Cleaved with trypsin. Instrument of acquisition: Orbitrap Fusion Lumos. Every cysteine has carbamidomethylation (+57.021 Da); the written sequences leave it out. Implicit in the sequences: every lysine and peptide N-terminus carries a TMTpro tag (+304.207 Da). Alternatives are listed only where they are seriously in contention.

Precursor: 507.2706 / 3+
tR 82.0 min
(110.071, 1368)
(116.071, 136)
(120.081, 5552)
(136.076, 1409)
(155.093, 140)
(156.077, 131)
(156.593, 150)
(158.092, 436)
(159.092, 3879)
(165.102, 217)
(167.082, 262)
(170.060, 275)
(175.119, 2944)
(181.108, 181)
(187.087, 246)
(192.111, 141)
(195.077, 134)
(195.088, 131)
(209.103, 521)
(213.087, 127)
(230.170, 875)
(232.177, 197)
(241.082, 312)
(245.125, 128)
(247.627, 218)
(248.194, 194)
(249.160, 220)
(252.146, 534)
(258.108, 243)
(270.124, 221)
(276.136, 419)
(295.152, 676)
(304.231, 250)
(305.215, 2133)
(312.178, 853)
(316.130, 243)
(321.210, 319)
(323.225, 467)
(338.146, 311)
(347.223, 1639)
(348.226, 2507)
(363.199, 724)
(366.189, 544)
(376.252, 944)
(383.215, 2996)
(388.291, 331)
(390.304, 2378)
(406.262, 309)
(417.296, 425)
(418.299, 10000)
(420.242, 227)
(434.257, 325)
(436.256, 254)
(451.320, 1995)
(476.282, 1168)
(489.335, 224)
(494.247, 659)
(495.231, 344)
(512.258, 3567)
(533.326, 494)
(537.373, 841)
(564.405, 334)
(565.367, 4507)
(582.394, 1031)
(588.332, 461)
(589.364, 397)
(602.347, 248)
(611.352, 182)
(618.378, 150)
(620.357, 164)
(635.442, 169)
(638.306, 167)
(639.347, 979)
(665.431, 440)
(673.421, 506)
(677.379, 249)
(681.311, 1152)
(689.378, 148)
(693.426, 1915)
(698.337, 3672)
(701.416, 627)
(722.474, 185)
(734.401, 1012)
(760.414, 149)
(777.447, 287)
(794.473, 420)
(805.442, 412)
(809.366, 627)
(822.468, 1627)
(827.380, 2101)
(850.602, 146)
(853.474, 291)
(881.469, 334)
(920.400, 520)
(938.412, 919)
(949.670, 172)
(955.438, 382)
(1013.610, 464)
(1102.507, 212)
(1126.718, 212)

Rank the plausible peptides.
LFQEWEAHR 0.99

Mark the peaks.
175.119 y1 | 312.178 y2 | 156.593 y2++ | 383.215 y3 | 192.111 y3++ | 512.258 y4 | 698.337 y5 | 827.380 y6 | 955.438 y7 | 1102.507 y8 | 418.299 b1 | 565.367 b2 | 693.426 b3 | 822.468 b4 | 158.092 y1-NH3 | 295.152 y2-NH3 | 366.189 y3-NH3 | 494.247 y4-H2O | 495.231 y4-NH3 | 247.627 y4-H2O++ | 681.311 y5-NH3 | 809.366 y6-H2O | 938.412 y7-NH3 | 805.442 b4-NH3 | 390.304 a1 | 537.373 a2 | 665.431 a3 | 794.473 a4 | 181.108 int. AH-CO | 209.103 int. AH | 258.108 int. QE | 276.136 int. FQ | 316.130 int. EW | 338.146 int. EAH | 110.071 imm H | 120.081 imm F | 159.092 imm W | 305.215 tag ion